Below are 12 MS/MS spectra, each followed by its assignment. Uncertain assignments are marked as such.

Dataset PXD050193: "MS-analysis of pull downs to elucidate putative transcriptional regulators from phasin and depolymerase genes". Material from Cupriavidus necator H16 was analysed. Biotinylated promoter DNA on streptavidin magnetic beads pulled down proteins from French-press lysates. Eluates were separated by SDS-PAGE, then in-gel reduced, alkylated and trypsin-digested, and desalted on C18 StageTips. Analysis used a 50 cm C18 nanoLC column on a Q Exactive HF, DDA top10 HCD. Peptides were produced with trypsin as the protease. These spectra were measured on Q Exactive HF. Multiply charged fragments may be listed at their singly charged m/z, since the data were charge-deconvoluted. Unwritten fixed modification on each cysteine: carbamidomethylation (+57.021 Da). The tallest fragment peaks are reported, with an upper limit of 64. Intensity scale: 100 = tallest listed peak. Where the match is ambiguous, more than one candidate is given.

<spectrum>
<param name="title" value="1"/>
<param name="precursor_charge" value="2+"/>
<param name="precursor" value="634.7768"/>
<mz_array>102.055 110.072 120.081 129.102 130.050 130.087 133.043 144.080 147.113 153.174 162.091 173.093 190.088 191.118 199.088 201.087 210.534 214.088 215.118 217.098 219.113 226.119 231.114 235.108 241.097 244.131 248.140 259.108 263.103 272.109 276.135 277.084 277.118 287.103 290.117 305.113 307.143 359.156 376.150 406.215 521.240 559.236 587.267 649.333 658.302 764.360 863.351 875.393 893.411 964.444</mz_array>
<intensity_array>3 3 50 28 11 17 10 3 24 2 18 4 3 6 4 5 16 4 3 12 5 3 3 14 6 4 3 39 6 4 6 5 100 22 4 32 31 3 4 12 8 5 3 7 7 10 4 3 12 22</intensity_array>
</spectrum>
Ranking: no reliable match

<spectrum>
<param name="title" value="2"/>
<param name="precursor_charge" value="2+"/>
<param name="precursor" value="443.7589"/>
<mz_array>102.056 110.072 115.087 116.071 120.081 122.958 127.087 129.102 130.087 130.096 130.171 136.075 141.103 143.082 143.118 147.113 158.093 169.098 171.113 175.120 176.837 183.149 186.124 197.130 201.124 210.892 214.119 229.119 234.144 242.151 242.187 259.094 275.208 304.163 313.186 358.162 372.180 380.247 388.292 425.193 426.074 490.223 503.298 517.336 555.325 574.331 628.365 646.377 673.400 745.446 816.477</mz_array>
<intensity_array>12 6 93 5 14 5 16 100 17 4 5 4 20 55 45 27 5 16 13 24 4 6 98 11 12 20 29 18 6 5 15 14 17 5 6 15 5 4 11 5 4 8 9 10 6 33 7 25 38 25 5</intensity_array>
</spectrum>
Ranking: {"NVVASGLAR": "60%"}
Fragment annotation: y1 175.12 | y5 503.30 | y6 574.33 | y7 673.40 | b2 214.12 | b3 313.19 | y1-NH3 158.09 | a2 186.12 | internal GLA 242.15

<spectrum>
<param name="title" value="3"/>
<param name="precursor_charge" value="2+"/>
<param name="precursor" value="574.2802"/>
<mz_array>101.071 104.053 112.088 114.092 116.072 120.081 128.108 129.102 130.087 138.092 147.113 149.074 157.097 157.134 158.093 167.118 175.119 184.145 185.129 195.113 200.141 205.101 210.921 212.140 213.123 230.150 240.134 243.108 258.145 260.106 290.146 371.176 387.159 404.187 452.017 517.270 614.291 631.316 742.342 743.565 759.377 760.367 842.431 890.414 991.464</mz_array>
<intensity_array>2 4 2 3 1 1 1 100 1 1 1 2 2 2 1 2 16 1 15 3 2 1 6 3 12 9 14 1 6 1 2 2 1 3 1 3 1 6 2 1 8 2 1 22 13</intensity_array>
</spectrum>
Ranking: not identified

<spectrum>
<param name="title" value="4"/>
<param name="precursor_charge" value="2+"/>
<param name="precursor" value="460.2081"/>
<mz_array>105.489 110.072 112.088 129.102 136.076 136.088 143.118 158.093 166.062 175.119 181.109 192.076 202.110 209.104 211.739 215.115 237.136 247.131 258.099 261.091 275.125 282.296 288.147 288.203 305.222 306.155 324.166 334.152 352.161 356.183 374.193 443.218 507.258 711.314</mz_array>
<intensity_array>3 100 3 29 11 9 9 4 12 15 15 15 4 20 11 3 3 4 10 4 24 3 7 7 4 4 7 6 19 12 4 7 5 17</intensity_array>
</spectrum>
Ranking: no reliable match

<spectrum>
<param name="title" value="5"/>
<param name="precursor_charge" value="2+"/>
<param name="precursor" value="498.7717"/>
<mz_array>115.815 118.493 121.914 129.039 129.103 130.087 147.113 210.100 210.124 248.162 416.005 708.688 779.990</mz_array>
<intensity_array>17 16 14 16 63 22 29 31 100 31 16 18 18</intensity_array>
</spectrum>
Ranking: {"KGSYVVDTK": "75%"}
Fragment annotation: y1 147.11 | y2 248.16 | y1-H2O 129.10 | y1-NH3 130.09 | b4-NH3++ 210.10

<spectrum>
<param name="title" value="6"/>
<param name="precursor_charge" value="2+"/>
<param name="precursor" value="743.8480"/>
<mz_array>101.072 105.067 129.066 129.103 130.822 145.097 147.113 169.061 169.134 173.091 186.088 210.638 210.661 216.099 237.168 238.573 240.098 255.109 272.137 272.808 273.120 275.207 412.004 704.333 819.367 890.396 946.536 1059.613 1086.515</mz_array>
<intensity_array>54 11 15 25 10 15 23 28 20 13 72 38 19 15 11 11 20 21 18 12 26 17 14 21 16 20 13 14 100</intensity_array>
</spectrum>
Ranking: {"GQSQPVADNGTEAGR": "90%"}
Theoretical neutral mass: 1485.6808 Da
Precursor mass error: +0.4 ppm
Cleavages seen: 6 of 14
Order not fixed by the main ion series: G1-Q2, P5-V6, N9-R15
Fragment annotation: y7 704.33 | y8 819.37 | y9 890.40 | y11 1086.52 | b2 186.09 | b3 273.12 | b2-NH3 169.06 | b3-H2O 255.11 | internal AG 129.07 | internal QS 216.10 | immonium Q 101.07

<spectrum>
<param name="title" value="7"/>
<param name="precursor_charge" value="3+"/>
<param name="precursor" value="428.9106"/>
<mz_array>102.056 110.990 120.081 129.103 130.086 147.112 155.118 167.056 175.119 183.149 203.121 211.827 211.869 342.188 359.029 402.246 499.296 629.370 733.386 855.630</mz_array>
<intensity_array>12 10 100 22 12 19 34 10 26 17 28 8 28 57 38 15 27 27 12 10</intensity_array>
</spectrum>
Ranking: {"RGQPISFPLNR": "90%"}
Theoretical neutral mass: 1283.7099 Da
Precursor mass error: +0.1 ppm
Cleavages seen: 5 of 10
Order not fixed by the main ion series: R1-Q3, P4-I5, S6-F7, L9-N10
Fragment annotation: y1 175.12 | y3 402.25 | y4 499.30 | y6 733.39 | b3 342.19 | immonium F 120.08

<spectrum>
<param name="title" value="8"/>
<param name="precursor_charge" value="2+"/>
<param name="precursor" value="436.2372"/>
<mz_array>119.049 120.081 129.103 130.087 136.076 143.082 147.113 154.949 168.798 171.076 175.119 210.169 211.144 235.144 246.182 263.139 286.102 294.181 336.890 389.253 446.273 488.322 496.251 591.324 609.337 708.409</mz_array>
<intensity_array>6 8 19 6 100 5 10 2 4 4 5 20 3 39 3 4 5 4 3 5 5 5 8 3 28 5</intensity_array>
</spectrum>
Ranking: {"YVYLASR": "75%"}
Fragment annotation: y1 175.12 | y4 446.27 | y5 609.34 | y6 708.41 | b2 263.14 | y5-H2O 591.32 | a2 235.14 | immonium Y 136.08

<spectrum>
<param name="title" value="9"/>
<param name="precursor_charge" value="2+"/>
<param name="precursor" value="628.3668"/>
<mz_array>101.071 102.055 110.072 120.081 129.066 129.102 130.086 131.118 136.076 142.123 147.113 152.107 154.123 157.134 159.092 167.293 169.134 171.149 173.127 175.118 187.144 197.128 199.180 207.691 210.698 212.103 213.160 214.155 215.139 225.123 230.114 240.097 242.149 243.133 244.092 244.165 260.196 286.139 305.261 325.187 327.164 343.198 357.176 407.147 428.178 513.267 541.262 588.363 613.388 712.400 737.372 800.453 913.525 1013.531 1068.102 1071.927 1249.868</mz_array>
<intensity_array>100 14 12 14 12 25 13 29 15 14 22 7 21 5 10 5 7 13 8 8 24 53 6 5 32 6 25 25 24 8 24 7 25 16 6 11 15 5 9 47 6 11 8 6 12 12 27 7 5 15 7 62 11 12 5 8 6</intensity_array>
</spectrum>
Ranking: {"LTQLPDTNIIK": "90%"}
Theoretical neutral mass: 1254.7184 Da
Precursor mass error: +0.6 ppm
Cleavages seen: 6 of 10
Order not fixed by the main ion series: L1-T2, P5-D6, T7-I9
Fragment annotation: y1 147.11 | y2 260.20 | y5 588.36 | y7 800.45 | y8 913.53 | b2 215.14 | b3 343.20 | y1-H2O 129.10 | y1-NH3 130.09 | b2-H2O 197.13 | b3-H2O 325.19 | a2 187.14 | internal PDTN 428.18 | internal PDTNI 541.26 | immonium Q 101.07

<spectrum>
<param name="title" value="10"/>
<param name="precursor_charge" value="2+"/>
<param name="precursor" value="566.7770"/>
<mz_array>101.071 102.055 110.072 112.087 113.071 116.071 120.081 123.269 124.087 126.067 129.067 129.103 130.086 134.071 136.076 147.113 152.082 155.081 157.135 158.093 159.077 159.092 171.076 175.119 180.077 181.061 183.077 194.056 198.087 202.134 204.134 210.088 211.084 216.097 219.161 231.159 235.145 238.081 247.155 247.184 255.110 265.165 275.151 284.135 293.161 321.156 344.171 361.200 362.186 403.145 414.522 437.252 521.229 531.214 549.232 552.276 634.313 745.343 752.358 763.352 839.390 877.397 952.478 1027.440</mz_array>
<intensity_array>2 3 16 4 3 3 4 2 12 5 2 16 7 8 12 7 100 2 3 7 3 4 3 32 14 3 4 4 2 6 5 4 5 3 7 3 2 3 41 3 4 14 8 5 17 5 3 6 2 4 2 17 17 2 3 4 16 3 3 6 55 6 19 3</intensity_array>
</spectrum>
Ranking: none found

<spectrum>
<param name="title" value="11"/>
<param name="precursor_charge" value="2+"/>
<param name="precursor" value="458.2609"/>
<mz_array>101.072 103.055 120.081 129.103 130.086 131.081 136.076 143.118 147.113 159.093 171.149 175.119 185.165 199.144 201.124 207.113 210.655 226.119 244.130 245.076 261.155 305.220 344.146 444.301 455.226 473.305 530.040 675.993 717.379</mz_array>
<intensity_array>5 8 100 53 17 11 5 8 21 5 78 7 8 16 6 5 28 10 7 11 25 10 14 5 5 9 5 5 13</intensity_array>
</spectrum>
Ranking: {"VVEDVLNK": "80%"}
Fragment annotation: y1 147.11 | y2 261.16 | y4 473.31 | y6 717.38 | b2 199.14 | y1-H2O 129.10 | y1-NH3 130.09 | y2-NH3 244.13 | a2 171.15 | internal VED 344.15

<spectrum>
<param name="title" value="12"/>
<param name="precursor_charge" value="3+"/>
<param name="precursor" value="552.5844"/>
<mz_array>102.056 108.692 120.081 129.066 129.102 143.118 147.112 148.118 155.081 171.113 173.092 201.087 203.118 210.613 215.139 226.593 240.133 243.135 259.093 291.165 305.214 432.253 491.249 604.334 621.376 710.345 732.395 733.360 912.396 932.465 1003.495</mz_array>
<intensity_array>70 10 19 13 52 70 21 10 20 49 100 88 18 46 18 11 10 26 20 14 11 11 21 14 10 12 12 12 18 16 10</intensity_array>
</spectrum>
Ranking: not identified